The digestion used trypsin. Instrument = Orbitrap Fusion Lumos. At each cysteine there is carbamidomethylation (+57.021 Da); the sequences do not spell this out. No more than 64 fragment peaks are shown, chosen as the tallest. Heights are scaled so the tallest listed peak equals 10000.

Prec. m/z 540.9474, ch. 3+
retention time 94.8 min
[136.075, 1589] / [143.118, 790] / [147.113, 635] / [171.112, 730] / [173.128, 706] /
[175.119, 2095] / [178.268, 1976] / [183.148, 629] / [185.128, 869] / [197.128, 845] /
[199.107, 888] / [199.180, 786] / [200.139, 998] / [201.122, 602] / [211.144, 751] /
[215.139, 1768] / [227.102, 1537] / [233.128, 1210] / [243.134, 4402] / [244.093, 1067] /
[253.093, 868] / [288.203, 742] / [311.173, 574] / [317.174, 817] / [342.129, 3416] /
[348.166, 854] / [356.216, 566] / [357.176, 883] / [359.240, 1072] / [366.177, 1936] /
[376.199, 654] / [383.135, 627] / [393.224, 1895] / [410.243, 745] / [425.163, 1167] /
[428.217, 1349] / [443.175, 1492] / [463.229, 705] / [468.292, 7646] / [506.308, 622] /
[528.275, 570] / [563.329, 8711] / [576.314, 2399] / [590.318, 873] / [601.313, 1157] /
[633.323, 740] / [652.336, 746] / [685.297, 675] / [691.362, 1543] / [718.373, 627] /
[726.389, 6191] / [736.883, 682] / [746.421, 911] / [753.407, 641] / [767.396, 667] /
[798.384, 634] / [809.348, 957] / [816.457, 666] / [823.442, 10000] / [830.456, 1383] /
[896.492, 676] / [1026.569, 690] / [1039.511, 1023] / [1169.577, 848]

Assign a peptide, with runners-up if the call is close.
IEIPEDTPYGIFAR
Confidence: 99%

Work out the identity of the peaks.
y1 175.12, y3 393.22, y4 506.31, y5 563.33, y6 726.39, y7 823.44, y9 1039.51, y11 2+ 633.32, b2 243.13, b3 356.22, b7 798.38, y3-NH3 376.20, a2 215.14, internal GI-CO 143.12, internal GI 171.11, internal IP-CO 183.15, internal TP 199.11, internal IP 211.14, internal PE 227.10, internal PED 342.13, internal PEDT 443.18, Imm-Y 136.08

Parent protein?
ZP domain-containing protein (g.4862, A0A1B6H2N8, Cuerna arida), residues 6 to 19.